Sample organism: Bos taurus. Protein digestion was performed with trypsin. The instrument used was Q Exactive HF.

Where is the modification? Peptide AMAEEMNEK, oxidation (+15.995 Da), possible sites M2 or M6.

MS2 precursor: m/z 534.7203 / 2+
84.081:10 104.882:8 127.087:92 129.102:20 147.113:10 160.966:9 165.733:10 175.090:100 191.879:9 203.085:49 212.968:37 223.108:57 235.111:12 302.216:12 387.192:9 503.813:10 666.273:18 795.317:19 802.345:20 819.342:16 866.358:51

M6 accounts for b(2) at 203.085, y(6) at 795.317 and y(7) at 866.358, which M2 cannot do. The modified residue is M6: AMAEEM[Oxidation]NEK.

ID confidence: 99%
What each peak is:
84.081 K-17 immonium
129.102 y(1)-18
147.113 y(1)
175.090 a(2)
203.085 b(2)
666.273 y(5)
795.317 y(6)
866.358 y(7)